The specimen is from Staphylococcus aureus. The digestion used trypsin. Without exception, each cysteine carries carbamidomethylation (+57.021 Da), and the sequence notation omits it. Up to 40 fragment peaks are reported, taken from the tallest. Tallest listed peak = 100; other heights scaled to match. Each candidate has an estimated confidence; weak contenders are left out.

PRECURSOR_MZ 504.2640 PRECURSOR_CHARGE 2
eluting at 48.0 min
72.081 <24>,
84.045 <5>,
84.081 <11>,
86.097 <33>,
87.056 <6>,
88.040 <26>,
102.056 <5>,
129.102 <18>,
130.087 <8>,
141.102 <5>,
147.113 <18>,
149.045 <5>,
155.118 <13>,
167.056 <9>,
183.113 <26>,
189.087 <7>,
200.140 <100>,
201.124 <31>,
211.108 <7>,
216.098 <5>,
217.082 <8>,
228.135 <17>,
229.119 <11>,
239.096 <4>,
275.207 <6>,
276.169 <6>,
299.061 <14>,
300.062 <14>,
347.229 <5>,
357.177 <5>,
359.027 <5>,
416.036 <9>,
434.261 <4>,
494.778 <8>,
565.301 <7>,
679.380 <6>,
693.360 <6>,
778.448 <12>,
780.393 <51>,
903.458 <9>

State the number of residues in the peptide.
A total of 9 residues.

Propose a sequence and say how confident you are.
NISQMSTVK
Probability correct: 99%

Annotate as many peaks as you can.
72.081  imm V
84.045  imm Q-NH3
84.081  imm K-NH3
86.097  imm L/I
87.056  a1
129.102  y1-H2O
130.087  y1-NH3
147.113  y1
183.113  internal-IS-H2O
189.087  internal-ST
200.140  a2
201.124  internal-IS
211.108  b2-NH3
216.098  internal-SQ
228.135  b2
347.229  y3
434.261  y4
565.301  y5
693.360  y6
780.393  y7

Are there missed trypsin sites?
Missed sites: 0.

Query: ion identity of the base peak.
The annotation at m/z 200.140 is a2, which stands for the first 2 residues (NI), charge 1+, minus CO.

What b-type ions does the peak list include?
b2.

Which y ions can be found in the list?
y1, y3, y4, y5, y6 and y7.